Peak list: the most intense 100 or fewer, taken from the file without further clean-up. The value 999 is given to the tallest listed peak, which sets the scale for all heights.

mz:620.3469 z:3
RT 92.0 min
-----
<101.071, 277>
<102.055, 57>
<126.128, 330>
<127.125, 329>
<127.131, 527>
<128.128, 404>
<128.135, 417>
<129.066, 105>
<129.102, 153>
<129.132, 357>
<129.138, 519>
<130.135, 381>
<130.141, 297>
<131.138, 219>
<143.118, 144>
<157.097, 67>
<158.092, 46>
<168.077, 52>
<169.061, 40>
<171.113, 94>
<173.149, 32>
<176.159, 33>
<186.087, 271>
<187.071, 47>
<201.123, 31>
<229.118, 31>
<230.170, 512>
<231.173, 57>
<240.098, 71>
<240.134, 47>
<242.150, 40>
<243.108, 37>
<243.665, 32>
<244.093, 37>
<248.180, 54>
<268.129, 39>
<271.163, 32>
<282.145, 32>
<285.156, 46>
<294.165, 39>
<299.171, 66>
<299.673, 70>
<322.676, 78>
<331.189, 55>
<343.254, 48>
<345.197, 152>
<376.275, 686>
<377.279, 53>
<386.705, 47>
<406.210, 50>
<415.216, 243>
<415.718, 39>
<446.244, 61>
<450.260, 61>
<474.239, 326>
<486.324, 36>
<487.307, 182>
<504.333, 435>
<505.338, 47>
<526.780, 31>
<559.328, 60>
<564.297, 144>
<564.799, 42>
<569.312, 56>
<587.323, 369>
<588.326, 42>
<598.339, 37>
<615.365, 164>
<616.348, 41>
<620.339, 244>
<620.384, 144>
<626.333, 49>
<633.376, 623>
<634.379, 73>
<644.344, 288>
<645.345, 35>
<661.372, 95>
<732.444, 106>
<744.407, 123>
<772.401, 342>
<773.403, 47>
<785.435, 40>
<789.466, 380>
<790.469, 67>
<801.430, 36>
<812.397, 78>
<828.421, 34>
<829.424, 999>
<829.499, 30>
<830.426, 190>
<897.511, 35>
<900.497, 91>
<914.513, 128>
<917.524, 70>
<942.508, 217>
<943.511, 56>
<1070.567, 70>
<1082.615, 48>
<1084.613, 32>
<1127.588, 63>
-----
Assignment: (tmt)-DELGQGLQGVEQK(tmt) (99%)
Modified residues: a TMT 6/10/11-plex tag on the N-terminus and a TMT 6/10/11-plex tag on K13
Chemical formula: C74[13C]8H137N19[15N]2O27
Precursor error: -0.7 ppm
Share of listed intensity explained: 85%
Backbone bonds with an ion: 12 of 12
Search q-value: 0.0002
Protein's organism: Mus musculus
Observed mass: 1858.019 Da
What each peak is: Q immonium 101.071; E immonium 102.055; reporter 126.128; reporter 127.125; reporter 127.131; reporter 128.128; reporter 128.135; internal GV-CO 129.102; reporter 129.132; reporter 129.138; reporter 130.135; reporter 130.141; reporter 131.138; internal LG-CO 143.118; internal GV 157.097; internal GQ-CO 158.092; internal LG 171.113; internal GQ 186.087; internal VE-CO 201.123; internal VE 229.118; whole tag 230.170; whole tag 13C 231.173; internal LQ 242.150; internal GQG 243.108; internal QGV 285.156; internal LGQ 299.171; b1 345.197; y1 376.275; y1 13C 377.279; a2 446.244; y6-H2O 2+ 450.260; b2 474.239; y2-H2O 486.324; y2-NH3 487.307; y2 504.333; y2 13C 505.338; a3 559.328; b3-H2O 569.312; b3 587.323; b3 13C 588.326; y3-H2O 615.365; y3-NH3 616.348; b4-H2O 626.333; y3 633.376; y3 13C 634.379; b4 644.344; b4 13C 645.345; y4 732.444; a5 744.407; b5 772.401; b5 13C 773.403; y5 789.466; y5 13C 790.469; a6 801.430; b6-NH3 812.397; b6 829.424; b6 13C 830.426; y6-NH3 900.497; a7 914.513; y6 917.524; b7 942.508; b7 13C 943.511; b8 1070.567; b9 1127.588

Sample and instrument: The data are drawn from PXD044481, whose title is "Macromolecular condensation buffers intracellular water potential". The material is from Mus musculus. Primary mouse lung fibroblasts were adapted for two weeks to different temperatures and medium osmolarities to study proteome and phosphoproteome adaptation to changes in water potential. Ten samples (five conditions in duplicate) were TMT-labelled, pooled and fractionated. Digestion was done with trypsin. MS/MS on Q Exactive, fragmentation by HCD.